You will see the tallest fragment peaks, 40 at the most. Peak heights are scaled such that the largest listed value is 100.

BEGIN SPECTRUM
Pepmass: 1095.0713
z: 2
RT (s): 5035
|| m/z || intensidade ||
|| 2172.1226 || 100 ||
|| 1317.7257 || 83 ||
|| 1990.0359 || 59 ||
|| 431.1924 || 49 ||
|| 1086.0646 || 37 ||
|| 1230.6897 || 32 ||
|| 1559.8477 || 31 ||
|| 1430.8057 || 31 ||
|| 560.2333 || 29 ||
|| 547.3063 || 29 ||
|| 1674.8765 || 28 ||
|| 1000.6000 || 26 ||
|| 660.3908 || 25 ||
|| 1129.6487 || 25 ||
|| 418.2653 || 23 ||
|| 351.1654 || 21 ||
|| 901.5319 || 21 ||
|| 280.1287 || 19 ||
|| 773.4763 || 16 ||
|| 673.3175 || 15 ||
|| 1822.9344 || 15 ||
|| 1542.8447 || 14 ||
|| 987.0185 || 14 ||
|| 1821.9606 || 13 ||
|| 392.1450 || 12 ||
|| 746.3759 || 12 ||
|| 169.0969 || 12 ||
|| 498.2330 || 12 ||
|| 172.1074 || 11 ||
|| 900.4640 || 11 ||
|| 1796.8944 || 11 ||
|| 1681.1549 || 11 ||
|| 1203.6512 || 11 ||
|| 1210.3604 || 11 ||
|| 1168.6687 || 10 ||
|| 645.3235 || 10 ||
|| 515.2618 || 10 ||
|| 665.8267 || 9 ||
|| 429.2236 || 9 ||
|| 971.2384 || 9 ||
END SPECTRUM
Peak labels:
- int(AP), 169.0969
- a2, 172.1074
- b3-NH3, 280.1287
- b4-NH3, 351.1654
- int(FDE), 392.1450
- y4, 418.2653
- int(PAFD), 431.1924
- b5-NH3, 498.2330
- b5, 515.2618
- y5, 547.3063
- int(PAFDE), 560.2333
- y6, 660.3908
- int(PAFDEL), 673.3175
- y7, 773.4763
- y8, 901.5319
- y9, 1000.6000
- precursor-H2O 2+, 1086.0646
- y10, 1129.6487
- y11, 1230.6897
- y12, 1317.7257
- y13, 1430.8057
- y14, 1559.8477
- y15, 1674.8765
- y16, 1821.9606
- y18, 1990.0359
Peptide matches:
  QAPAFDELSTEVQILETGIK - 99%
Calculated monoisotopic mass: 2188.1263 Da
Precursor mass error: +0.8 ppm
Explained intensity: 72%
Cleavages seen: 14 of 19
Precursor neutral mass: 2188.128 Da

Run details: The material is from Staphylococcus aureus. The study asks how host-mediated stress (acidic pH, neutrophils, murine abscesses) and antibiotic treatment promote antibiotic-tolerant persisters in Staphylococcus aureus. Proteomics of insoluble protein fractions was used to link protein aggregation with dormancy and regrowth. Proteolysis: trypsin. Recorded on Q Exactive.